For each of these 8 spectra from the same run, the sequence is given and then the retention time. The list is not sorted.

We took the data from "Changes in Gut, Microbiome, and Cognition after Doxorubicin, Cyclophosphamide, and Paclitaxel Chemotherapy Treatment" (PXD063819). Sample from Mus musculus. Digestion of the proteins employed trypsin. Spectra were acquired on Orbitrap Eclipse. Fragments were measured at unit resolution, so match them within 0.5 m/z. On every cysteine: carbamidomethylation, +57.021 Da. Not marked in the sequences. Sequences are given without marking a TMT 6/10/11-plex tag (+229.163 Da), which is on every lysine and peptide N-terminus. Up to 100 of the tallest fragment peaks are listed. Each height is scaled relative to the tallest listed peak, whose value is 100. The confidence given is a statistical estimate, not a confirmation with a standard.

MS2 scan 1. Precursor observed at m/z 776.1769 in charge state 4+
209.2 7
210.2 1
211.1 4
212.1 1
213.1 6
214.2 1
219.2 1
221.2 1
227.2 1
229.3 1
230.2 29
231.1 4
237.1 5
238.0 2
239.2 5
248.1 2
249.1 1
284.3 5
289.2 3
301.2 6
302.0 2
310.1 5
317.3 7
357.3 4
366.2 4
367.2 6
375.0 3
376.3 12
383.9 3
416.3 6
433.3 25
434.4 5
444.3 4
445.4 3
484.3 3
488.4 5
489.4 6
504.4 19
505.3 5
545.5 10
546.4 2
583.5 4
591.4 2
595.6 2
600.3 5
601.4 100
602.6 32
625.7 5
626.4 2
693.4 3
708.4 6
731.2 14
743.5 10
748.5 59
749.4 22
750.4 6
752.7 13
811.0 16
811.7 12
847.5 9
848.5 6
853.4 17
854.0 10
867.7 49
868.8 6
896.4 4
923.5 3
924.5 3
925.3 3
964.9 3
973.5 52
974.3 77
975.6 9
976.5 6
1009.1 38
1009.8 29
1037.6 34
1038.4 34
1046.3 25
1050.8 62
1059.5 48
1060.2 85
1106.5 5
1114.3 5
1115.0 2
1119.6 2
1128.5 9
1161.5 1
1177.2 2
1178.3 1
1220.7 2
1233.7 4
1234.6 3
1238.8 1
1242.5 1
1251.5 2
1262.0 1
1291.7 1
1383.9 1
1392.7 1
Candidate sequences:
* SVEYSTVVRPICLPDATHVFPAGK 99%
Peak labels: 601.4 -> y4, 1050.8 -> b17-H2O++, 748.5 -> y5, 973.5 -> b15++, 867.7 -> b13++, 1059.5 -> b17++, 1009.1 -> b16++, 433.3 -> y2, 749.4 -> y5 isotope, 504.4 -> y3, 853.4 -> y21+++, 811.0 -> b12++, 731.2 -> b11++, 752.7 -> b18+++, 376.3 -> y1, 545.5 -> b3, 1128.5 -> b18++, 847.5 -> y6, 317.3 -> b1, 301.2 -> y4++, 708.4 -> b4, 848.5 -> y6 isotope, 434.4 -> y2 isotope, 505.3 -> y3 isotope, 896.4 -> b6, 583.5 -> y4-H2O, 1233.7 -> b9-NH3, 1234.6 -> b9-NH3 isotope, 289.2 -> a1, 546.4 -> b3 isotope
Elution time: 46.9 minutes

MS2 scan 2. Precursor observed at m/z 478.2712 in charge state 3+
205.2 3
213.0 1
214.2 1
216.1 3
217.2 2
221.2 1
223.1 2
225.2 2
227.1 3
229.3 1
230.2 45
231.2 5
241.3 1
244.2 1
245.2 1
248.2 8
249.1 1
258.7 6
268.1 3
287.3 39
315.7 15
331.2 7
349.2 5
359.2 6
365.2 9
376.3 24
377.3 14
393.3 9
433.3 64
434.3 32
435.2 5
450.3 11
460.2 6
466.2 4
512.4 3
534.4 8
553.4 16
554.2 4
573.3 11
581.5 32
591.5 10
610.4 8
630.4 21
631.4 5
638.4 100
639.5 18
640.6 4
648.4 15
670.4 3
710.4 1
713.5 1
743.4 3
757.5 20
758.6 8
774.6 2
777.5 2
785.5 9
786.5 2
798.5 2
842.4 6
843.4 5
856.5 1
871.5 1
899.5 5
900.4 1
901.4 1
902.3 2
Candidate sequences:
* FGFGFGGTGK 99%
Peak labels: 638.4 -> b4, 433.3 -> y2, 581.5 -> b3, 376.3 -> y1, 630.4 -> y5-H2O, 639.5 -> b4 isotope, 553.4 -> a3, 648.4 -> y5, 315.7 -> y5-H2O++, 450.3 -> b7++, 573.3 -> y4-H2O, 591.5 -> y4, 785.5 -> b5, 393.3 -> b5++, 610.4 -> a4, 534.4 -> y3, 842.4 -> b6, 349.2 -> a1, 899.5 -> b7, 786.5 -> b5 isotope, 900.4 -> b7 isotope
Elution time: 44.7 minutes

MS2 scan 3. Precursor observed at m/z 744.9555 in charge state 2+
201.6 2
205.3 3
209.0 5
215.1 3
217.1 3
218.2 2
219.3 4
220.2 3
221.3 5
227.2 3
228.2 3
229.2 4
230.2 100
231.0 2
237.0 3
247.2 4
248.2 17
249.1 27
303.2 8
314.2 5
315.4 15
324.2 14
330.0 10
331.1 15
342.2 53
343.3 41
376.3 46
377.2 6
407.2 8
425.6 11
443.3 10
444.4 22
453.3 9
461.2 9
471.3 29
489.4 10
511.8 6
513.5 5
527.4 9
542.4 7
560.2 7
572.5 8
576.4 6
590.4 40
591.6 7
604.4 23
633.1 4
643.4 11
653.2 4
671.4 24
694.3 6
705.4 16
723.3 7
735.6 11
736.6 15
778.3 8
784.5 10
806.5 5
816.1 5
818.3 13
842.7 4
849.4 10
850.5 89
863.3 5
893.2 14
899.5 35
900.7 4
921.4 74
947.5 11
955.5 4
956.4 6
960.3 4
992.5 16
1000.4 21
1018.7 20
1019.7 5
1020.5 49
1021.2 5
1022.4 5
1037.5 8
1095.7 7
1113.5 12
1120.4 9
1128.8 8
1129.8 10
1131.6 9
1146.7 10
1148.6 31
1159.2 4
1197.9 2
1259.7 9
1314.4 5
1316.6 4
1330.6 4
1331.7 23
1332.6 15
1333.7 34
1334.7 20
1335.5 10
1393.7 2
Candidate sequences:
* LQAEIDTLK 99%
Peak labels: 376.3 -> y1, 590.4 -> y3, 899.5 -> b6, 471.3 -> b2, 671.4 -> b4, 1000.4 -> b7, 1018.7 -> y7, 705.4 -> y4, 315.4 -> a1, 818.3 -> y5, 1113.5 -> b8, 643.4 -> a4, 947.5 -> y6, 784.5 -> b5, 489.4 -> y2, 443.3 -> a2, 1146.7 -> y8, 453.3 -> b2-H2O, 1128.8 -> y8-H2O, 542.4 -> b3, 1095.7 -> b8-H2O, 377.2 -> y1 isotope, 1019.7 -> y7 isotope
Elution time: 42.2 minutes

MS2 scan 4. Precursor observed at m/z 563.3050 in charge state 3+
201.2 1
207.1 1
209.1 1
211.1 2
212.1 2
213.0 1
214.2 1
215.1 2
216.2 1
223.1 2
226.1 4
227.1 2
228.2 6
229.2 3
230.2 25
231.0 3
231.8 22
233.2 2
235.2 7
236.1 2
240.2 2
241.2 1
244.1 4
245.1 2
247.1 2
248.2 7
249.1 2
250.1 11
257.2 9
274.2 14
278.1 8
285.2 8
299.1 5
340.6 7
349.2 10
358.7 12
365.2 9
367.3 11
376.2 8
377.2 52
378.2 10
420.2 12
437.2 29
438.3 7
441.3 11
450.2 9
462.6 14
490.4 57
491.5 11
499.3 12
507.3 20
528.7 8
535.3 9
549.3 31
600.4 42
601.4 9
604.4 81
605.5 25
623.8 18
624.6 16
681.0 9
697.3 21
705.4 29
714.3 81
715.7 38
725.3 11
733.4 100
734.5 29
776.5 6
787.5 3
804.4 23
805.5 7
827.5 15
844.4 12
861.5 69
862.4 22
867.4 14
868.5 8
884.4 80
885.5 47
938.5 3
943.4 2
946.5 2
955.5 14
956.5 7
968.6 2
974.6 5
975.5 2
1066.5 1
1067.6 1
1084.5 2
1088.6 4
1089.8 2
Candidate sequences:
* FINEAGLNYYVR 99%
Peak labels: 733.4 -> b4, 714.3 -> y5, 604.4 -> b3, 884.4 -> y7, 861.5 -> b6, 490.4 -> b2, 377.2 -> b1, 885.5 -> y7 isotope, 600.4 -> y4, 705.4 -> a4, 734.5 -> b4 isotope, 437.2 -> y3, 605.5 -> b3 isotope, 804.4 -> b5, 862.4 -> b6 isotope, 697.3 -> y5-NH3, 827.5 -> y6, 274.2 -> y2, 955.5 -> y8, 867.4 -> y7-NH3, 844.4 -> b6-NH3, 420.2 -> y3-NH3, 491.5 -> b2 isotope, 378.2 -> b1 isotope, 349.2 -> a1, 601.4 -> y4 isotope, 868.5 -> y7-NH3 isotope, 438.3 -> y3 isotope, 805.5 -> b5 isotope, 974.6 -> b7, 1088.6 -> b8, 938.5 -> y8-NH3, 787.5 -> b5-NH3, 1084.5 -> y9, 975.5 -> b7 isotope
Elution time: 46.6 minutes

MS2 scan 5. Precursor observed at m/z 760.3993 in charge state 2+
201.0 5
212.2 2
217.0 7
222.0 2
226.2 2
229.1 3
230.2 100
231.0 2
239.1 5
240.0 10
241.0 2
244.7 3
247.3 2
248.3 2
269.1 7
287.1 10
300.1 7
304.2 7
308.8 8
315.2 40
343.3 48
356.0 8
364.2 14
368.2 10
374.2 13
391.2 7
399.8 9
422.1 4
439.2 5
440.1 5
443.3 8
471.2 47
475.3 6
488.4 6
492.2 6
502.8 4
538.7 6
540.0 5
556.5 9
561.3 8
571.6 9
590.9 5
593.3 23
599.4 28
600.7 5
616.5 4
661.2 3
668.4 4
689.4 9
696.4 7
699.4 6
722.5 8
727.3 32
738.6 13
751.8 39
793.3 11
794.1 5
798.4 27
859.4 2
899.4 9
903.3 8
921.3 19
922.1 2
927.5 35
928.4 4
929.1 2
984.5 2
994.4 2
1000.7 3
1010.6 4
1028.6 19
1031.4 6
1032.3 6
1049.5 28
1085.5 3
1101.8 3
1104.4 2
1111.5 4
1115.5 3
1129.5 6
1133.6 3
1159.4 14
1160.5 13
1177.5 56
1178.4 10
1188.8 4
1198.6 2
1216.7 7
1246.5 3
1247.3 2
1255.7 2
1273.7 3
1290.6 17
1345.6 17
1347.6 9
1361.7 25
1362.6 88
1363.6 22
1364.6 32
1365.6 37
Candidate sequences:
* IQQQAETTSER 99%
Peak labels: 1177.5 -> y10, 343.3 -> b1, 471.2 -> b2, 315.2 -> a1, 751.8 -> p-H2O++, 927.5 -> b6, 727.3 -> b4, 1049.5 -> y9, 599.4 -> b3, 798.4 -> b5, 593.3 -> y5, 921.3 -> y8, 1028.6 -> b7, 1345.6 -> b10, 1159.4 -> y10-H2O, 374.2 -> y3-NH3, 1160.5 -> y10-H2O isotope, 793.3 -> y7, 1178.4 -> y10 isotope, 287.1 -> y2-NH3, 722.5 -> y6, 903.3 -> y8-H2O, 443.3 -> a2, 304.2 -> y2, 391.2 -> y3, 1216.7 -> b9, 1032.3 -> y9-NH3, 1031.4 -> y9-H2O, 1129.5 -> b8, 492.2 -> y4, 475.3 -> y4-NH3, 699.4 -> a4, 794.1 -> y7 isotope, 1010.6 -> b7-H2O, 1111.5 -> b8-H2O, 928.4 -> b6 isotope, 1198.6 -> b9-H2O
Elution time: 13.7 minutes

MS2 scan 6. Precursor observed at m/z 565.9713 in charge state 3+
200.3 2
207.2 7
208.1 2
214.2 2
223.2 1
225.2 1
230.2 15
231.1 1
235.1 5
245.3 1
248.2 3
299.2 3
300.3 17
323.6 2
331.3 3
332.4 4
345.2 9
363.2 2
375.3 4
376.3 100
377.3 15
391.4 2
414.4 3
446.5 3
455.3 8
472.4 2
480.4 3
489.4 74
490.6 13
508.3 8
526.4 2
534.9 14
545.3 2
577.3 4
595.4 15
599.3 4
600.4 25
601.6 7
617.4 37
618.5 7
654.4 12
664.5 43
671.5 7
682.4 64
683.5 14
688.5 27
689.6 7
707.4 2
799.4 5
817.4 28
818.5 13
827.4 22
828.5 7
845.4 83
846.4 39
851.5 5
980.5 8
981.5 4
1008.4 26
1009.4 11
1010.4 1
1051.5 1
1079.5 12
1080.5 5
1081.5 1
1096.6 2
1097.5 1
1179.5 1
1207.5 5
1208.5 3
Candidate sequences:
* DYSSYYAQIK 99%
Peak labels: 376.3 -> y1, 845.4 -> b5, 489.4 -> y2, 682.4 -> b4, 846.4 -> b5 isotope, 617.4 -> y3, 817.4 -> a5, 688.5 -> y4, 1008.4 -> b6, 600.4 -> y3-NH3, 827.4 -> b5-H2O, 377.3 -> y1 isotope, 595.4 -> b3, 683.5 -> b4 isotope, 490.6 -> y2 isotope, 654.4 -> a4, 1079.5 -> b7, 1009.4 -> b6 isotope, 345.2 -> b1, 508.3 -> b2, 980.5 -> a6, 671.5 -> y4-NH3, 689.6 -> y4 isotope, 828.5 -> b5-H2O isotope, 618.5 -> y3 isotope, 601.6 -> y3-NH3 isotope, 1080.5 -> b7 isotope, 1207.5 -> b8, 851.5 -> y5, 577.3 -> b3-H2O, 480.4 -> a2, 1208.5 -> b8 isotope
Elution time: 37.0 minutes

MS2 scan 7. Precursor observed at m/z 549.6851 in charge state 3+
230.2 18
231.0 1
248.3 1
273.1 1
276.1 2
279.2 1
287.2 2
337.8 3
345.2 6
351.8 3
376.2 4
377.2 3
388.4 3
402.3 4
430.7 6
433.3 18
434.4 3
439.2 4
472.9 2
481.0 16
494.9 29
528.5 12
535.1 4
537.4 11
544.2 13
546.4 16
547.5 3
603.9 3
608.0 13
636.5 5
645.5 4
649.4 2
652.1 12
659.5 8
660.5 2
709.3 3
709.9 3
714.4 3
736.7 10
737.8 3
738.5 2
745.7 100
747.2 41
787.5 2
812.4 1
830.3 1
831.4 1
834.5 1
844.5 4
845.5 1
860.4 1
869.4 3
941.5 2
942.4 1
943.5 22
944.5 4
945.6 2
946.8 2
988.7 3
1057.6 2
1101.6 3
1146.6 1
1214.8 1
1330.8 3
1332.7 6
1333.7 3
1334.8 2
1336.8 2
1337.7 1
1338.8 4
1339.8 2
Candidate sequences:
* DKTGQLLGK 99%
Peak labels: 494.9 -> b5++, 433.3 -> y2, 546.4 -> y3, 608.0 -> b7++, 652.1 -> y8++, 528.5 -> y3-H2O, 659.5 -> y4, 345.2 -> b1, 430.7 -> b4++, 636.5 -> b8++, 376.2 -> y1, 402.3 -> b3++, 844.5 -> y6, 547.5 -> y3 isotope, 988.7 -> b5, 434.4 -> y2 isotope, 351.8 -> b2++, 1101.6 -> b6, 660.5 -> y4 isotope, 787.5 -> y5, 1214.8 -> b7, 845.5 -> y6 isotope
Elution time: 26.3 minutes

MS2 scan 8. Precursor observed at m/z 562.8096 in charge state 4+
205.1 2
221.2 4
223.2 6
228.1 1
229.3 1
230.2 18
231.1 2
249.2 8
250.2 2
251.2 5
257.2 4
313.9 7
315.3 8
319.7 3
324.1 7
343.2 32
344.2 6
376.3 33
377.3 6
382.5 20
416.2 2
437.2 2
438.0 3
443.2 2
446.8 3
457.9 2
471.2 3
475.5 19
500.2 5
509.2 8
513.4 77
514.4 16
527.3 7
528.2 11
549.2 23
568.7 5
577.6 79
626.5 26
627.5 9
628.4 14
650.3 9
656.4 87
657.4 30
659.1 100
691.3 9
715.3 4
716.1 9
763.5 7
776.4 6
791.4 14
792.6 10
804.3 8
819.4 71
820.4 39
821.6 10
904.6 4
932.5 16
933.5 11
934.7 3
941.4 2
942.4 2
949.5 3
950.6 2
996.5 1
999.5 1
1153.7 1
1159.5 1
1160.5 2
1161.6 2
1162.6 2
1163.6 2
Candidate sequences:
* LPSEYIYGFGEHIHK 99%
Peak labels: 659.1 -> y9++, 656.4 -> b4, 577.6 -> y8++, 513.4 -> y2, 819.4 -> b5, 820.4 -> b5 isotope, 376.3 -> y1, 343.2 -> b1, 657.4 -> b4 isotope, 626.5 -> y3, 549.2 -> y7++, 382.5 -> y4++, 475.5 -> y6++, 932.5 -> b6, 514.4 -> y2 isotope, 628.4 -> a4, 791.4 -> a5, 933.5 -> b6 isotope, 627.5 -> y3 isotope, 315.3 -> a1, 763.5 -> y4, 313.9 -> y3++, 527.3 -> b3, 377.3 -> y1 isotope, 715.3 -> y10++, 257.2 -> y2++, 904.6 -> a6, 446.8 -> y5++, 949.5 -> y6, 950.6 -> y6 isotope, 1153.7 -> y8
Elution time: 43.7 minutes